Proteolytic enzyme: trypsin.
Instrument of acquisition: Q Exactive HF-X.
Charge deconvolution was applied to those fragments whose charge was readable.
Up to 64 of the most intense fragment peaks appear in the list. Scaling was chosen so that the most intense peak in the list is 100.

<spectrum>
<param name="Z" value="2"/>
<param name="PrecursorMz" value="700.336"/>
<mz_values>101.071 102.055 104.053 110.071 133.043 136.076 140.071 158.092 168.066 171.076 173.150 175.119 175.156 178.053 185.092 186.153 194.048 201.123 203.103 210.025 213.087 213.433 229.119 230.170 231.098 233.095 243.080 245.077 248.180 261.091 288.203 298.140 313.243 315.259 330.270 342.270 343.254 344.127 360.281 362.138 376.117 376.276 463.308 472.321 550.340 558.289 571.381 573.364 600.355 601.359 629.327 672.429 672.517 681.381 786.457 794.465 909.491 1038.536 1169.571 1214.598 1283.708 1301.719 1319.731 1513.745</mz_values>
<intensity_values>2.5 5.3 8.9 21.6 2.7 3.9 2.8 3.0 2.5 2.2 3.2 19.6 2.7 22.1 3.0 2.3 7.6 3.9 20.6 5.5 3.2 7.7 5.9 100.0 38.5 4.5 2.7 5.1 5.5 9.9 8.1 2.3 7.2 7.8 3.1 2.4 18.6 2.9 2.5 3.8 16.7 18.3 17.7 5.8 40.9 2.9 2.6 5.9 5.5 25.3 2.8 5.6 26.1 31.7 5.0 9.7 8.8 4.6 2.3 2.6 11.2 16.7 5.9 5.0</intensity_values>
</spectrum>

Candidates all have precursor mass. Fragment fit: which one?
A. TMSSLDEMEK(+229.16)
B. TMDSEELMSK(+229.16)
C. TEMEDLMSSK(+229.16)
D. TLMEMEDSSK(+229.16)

TEMEDLMSSK(+229.16), option C.

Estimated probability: 0.99
Peak labels: 102.055 imm E, 104.053 imm M, 203.103 a2, 213.087 b2-H2O, 230.170 whole tag, 231.098 b2, 344.127 b3-H2O, 362.138 b3, 376.117 internal-MED, 376.276 y1, 463.308 y2, 550.340 y3, 681.381 y4, 794.465 y5, 909.491 y6, 1038.536 y7, 1169.571 y8